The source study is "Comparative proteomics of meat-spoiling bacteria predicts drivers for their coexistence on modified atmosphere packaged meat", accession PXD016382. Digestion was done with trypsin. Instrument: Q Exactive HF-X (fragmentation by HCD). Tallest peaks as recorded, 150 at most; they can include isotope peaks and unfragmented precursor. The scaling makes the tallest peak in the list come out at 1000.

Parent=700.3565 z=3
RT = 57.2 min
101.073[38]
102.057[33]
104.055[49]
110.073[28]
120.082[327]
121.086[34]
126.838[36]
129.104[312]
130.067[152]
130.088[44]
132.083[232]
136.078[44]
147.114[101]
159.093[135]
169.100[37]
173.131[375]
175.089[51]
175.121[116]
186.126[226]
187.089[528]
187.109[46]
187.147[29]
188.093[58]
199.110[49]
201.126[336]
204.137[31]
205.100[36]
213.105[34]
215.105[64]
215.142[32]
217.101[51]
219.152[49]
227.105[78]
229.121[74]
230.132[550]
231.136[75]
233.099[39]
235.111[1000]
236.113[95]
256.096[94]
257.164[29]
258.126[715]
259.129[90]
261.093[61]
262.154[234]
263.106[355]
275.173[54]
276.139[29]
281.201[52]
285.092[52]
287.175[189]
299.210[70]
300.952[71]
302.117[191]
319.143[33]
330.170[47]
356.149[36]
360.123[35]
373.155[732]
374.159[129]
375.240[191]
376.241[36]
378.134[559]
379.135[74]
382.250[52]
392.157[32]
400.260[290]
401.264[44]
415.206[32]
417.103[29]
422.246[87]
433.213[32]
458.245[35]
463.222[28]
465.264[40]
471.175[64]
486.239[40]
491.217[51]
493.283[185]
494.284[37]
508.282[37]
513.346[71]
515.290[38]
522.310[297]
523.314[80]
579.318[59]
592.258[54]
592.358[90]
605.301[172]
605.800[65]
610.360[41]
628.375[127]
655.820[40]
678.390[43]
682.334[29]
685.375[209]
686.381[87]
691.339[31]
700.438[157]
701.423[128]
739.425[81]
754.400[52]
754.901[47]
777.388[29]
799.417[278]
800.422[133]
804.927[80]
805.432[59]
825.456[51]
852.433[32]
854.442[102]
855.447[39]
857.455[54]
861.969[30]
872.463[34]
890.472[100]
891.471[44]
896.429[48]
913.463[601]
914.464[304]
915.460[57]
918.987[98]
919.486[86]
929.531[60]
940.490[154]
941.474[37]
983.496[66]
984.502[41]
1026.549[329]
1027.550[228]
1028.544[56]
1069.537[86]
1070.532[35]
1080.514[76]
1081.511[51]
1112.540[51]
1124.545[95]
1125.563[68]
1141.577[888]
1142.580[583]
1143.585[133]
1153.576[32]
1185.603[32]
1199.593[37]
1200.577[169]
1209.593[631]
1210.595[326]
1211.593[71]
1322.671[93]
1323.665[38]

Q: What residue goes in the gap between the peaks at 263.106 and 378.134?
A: Gap 115.028: aspartate (D), residue mass 115.027.

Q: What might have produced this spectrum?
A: DFDLTGKIPEEDFVAFQK
Confidence in the match: 99%

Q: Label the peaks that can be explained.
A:
101.07  immonium Q
102.06  immonium E
120.08  immonium F
121.09  immonium F M+1
129.10  y1-H2O
130.09  y1-NH3
147.11  y1
235.11  a2
236.11  a2 M+1
257.16  y2-H2O
263.11  b2
275.17  y2
287.18  TGK internal
299.21  GKI internal
330.17  DLT internal
356.15  PEE internal
360.12  b3-H2O
378.13  b3
379.14  b3 M+1
400.26  LTGK internal
401.26  LTGK internal M+1
422.25  y3
433.21  DFVA internal
463.22  a4
471.18  PEED internal
491.22  b4
493.28  y4
494.28  y4 M+1
592.36  y5
605.30  y10++
605.80  y10++ M+1
739.43  y6
754.40  y13++
754.90  y13++ M+1
777.39  b7
804.93  y14++
805.43  y14++ M+1
854.44  y7
855.45  y7 M+1
872.46  b8-H2O
890.47  b8
891.47  b8 M+1
918.99  y16++
919.49  y16++ M+1
983.50  y8
984.50  y8 M+1
1112.54  y9
1209.59  y10
1210.60  y10 M+1
1211.59  y10 M+2
1322.67  y11
1323.67  y11 M+1
Probable co-eluting peptide: AWDLNNYFLSR (2+), giving y1 175.12, b2 258.13, y2 262.15, b3 373.16, y3 375.24, b4 486.24, y4 522.31, y5 685.38, y6 799.42, y7 913.46, y8 1026.55, y9 1141.58